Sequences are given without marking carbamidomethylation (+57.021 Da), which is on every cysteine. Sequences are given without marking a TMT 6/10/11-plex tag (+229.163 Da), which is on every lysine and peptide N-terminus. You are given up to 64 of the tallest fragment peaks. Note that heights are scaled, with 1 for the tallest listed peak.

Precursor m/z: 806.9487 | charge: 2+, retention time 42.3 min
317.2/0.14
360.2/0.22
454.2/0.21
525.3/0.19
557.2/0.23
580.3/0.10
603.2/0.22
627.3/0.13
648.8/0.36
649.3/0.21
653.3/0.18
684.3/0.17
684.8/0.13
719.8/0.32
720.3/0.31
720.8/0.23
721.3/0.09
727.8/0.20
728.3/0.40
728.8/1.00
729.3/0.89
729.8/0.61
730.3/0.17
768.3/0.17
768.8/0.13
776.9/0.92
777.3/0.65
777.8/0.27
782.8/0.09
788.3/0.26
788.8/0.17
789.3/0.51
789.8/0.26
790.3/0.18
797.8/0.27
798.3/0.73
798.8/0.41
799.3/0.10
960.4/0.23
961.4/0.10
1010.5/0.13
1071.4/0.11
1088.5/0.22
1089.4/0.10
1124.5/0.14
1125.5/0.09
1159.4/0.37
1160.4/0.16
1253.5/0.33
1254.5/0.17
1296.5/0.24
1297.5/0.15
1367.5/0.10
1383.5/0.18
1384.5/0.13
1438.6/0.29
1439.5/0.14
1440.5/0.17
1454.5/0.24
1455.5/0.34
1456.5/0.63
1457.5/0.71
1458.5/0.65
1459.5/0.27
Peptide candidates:
1. SHAQKNENAR, secure, 99%
PTMs: only the fixed ones | Elemental formula: C61[13C]8H115N21[15N]2O21 | Calculated mass: 1611.8847 Da | Explained intensity: 31% | Bond coverage: 9 of 9 | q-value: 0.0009 | Source protein: Myosin-9 (MYH9, P35579) | Species: Homo sapiens | Order not shown by the fragments: none
Marked peaks:
360.2: y3+
603.2: y5+
960.4: y6+
1088.5: y7+
1159.4: y8+
580.3: y8++
1296.5: y9+
648.8: y9++
317.2: b1+
454.2: b2+
525.3: b3+
653.3: b4+
1010.5: b5+
1124.5: b6+
1253.5: b7+
1367.5: b8+
1438.6: b9+
719.8: b9++
1071.4: y7-NH3+
797.8: precursor-H2O++
798.8: precursor-NH3++
961.4: y6+ isotope
1089.4: y7+ isotope
1125.5: b6+ isotope
1160.4: y8+ isotope
1254.5: b7+ isotope
1297.5: y9+ isotope
1439.5: b9+ isotope

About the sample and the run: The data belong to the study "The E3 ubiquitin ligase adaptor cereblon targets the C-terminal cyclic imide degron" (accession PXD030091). Species listed for the study: Homo sapiens and Bos taurus. The study maps C-terminal cyclic imide post-translational modifications in proteins and tests whether the E3 ligase adaptor cereblon recognises them as degrons. Proteomes of tissues (red blood cells, bovine lens) and human cell lines were profiled by TMT-labelled quantitative proteomics to see how cereblon regulates these modifications globally. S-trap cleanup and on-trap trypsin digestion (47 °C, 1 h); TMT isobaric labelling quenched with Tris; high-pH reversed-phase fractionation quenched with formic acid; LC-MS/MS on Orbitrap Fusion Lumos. The sample: strain: MM.1S; material: cells. Digestion was done with trypsin. Spectra were acquired by CID fragmentation; the instrument was Orbitrap Fusion Lumos. Low-resolution MS/MS; allow 0.5 m/z on fragment masses.